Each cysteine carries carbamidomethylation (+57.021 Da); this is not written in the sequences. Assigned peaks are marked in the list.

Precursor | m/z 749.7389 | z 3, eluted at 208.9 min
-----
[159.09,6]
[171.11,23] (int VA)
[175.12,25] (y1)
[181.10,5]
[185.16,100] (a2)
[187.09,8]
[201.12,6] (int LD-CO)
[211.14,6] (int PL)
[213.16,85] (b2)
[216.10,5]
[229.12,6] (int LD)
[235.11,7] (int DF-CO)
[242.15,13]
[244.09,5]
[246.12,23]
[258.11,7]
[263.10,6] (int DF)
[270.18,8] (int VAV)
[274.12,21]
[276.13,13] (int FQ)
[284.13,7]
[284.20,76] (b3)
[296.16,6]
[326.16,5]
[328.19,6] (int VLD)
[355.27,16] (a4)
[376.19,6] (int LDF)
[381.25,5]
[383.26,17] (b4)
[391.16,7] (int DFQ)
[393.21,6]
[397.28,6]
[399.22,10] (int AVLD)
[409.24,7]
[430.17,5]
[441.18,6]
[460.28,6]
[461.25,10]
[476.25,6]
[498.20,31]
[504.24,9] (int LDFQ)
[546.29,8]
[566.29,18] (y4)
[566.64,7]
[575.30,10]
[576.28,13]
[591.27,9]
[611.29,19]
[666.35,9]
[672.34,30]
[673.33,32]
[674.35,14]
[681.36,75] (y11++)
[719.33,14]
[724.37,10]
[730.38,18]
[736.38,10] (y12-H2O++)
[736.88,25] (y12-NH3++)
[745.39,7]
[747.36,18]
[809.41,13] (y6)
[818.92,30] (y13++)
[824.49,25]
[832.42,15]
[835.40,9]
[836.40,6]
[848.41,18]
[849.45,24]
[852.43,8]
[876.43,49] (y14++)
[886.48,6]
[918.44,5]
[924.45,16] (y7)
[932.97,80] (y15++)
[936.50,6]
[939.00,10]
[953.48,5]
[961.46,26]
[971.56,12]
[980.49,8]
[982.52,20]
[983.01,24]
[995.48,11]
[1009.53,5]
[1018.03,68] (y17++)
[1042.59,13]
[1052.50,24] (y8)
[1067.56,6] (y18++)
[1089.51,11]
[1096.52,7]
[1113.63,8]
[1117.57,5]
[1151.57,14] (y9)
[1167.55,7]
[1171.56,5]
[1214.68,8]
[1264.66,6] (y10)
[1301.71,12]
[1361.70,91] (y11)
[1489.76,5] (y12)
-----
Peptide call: LVAVLDFQPLVQDKDYLDR
Estimated probability: 99%
Molecular formula: C103H163N25O31
Monoisotopic mass: 2246.1947 Da
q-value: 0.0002
Precursor neutral mass: 2246.195 Da

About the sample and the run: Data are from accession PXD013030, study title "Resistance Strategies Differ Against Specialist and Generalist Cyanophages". Experimental condition: organism: Synechococcus; treatment: uninfected. Proteolysis was carried out with trypsin. Acquisition: HCD on Q Exactive.